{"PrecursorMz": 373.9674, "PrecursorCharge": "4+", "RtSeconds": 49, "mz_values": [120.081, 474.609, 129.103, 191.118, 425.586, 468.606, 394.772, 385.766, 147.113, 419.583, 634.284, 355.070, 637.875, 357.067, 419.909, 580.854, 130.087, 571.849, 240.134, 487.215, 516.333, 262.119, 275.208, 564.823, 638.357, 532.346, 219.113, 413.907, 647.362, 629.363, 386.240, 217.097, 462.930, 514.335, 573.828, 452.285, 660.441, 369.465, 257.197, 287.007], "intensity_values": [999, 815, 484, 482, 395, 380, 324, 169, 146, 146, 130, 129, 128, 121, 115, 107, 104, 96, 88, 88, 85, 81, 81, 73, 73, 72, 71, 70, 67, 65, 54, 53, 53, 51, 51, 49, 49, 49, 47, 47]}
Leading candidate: AFNEKDKKKEKK - confident
PTMs: none
Calculated mass: 1491.8409 Da
Explained intensity: 76%
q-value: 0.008
Taxon: Mus musculus
Residues the ladder does not order: K9-E10
Peak assignments: 120.081 (F immonium) | 474.609 (y11^3) | 129.103 (y1-18) | 191.118 (a2) | 425.586 (y10^3) | 394.772 (y6^2) | 385.766 (y6-18^2) | 147.113 (y1) | 637.875 (y10^2) | 580.854 (y9^2) | 130.087 (y1-17) | 571.849 (y9-18^2) | 487.215 (internal NEKD) | 516.333 (y8^2) | 262.119 (internal FN) | 275.208 (y2) | 532.346 (y4) | 219.113 (b2) | 629.363 (y10-17^2) | 386.240 (y3-18) | 514.335 (y4-18) | 452.285 (y7^2) | 660.441 (y5) | 369.465 (prec-18^4) | 257.197 (y2-18)

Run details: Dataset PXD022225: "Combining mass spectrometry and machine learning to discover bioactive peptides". Sample species: Mus musculus. Heat-stabilized tissue extracted with 0.5% acetic acid or 6 M urea, 10 kDa MWCO filtration, C8 StageTips, no reduction/alkylation; nano-LC C18 160 min gradient on Q Exactive/QE HF, top6 HCD DDA. The peptides under study were measured in the absence of a protease digestion step. MS2 fragmentation method: HCD.